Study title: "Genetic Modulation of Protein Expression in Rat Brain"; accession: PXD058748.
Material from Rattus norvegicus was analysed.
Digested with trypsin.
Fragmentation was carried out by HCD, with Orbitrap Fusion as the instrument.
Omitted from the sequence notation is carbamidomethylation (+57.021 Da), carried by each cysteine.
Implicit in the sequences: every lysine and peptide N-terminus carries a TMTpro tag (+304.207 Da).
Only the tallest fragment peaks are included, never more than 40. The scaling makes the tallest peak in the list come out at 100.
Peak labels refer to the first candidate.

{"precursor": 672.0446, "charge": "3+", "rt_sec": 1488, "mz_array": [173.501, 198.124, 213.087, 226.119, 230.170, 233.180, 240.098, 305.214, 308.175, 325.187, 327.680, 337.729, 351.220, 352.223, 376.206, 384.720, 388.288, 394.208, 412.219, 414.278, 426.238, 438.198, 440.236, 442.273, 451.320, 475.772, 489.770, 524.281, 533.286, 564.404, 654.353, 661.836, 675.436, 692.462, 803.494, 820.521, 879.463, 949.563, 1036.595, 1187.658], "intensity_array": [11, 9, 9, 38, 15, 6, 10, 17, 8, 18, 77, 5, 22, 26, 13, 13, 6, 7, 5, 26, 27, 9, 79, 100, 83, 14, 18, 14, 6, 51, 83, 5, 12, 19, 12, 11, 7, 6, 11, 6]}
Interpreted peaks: 451.32: y1+ +K, 564.40: y2+ +L, 692.46: y3+ +Q, 820.52: y4+ +Q, 949.56: y5+ +E, 1036.60: y6+ +S, 442.27: b1+ +H, 654.35: b3+ +PD, 327.68: b3++, 376.21: b4++ +P, 879.46: b5+ +Q, 440.24: b5++, 489.77: b6++ +V, 533.29: b7++ +S, 661.84: b9++ +EQ, 675.44: y3-NH3+, 803.49: y4-NH3+, 524.28: b7-H2O++, 414.28: a1+, 198.12: PQ-CO internal, 213.09: PD internal, 226.12: PQ internal, 325.19: PQV internal, 412.22: PQVS internal, 438.20: PDPQ internal, 305.21: whole tag
Matches:
1) HPDPQVSEQQLK [near certain]
Modifications: only the fixed ones
Share of listed intensity explained: 81%
Cleavages seen: 10 of 11
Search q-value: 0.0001
Source protein: Pro-interleukin-16 (Il16, A0A8I6AF93)
Protein positions: 539-550
Order not fixed by the main ion series: P2-D3